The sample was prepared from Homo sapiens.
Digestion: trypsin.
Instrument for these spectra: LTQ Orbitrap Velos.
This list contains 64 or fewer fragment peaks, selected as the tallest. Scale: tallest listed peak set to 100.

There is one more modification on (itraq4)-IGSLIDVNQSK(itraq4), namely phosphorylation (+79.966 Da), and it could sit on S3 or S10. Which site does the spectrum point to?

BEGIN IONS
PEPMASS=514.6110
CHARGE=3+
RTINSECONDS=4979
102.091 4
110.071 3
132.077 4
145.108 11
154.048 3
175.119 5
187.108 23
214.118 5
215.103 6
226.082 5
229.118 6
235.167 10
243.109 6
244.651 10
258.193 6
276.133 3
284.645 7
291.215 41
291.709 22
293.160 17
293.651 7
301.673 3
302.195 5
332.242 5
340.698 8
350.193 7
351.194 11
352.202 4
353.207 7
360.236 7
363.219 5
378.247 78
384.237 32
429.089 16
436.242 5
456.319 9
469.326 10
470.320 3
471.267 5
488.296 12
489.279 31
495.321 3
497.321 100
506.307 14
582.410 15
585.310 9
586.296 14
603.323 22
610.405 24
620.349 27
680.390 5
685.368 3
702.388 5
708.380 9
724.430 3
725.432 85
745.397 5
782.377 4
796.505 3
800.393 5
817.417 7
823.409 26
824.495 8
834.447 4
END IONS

Looking at y2 at 378.247, y4 at 620.349 and b6 at 823.409, the match is with S3, not with S10. Result: site S3, (itraq4)-IGS(ph)LIDVNQSK(itraq4).

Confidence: very strong
Fragment ions:
whole tag: 145.108
internal DV-CO: 187.108
internal VN: 214.118
internal DV: 215.103
internal ID: 229.118
internal NQ: 243.109
y3-H2O++: 244.651
b1: 258.193
y1: 291.215
y4-H2O++: 301.673
y2-H2O: 360.236
y2: 378.247
b3-H3PO4: 384.237
y3-H2O: 488.296
y3-NH3: 489.279
b4-H3PO4: 497.321
y3: 506.307
y4-NH3: 603.323
b5-H3PO4: 610.405
y4: 620.349
a5: 680.390
y5-NH3: 702.388
b5: 708.380
b6-H3PO4: 725.432
y6-NH3: 817.417
b6: 823.409
b7-H3PO4: 824.495
y6: 834.447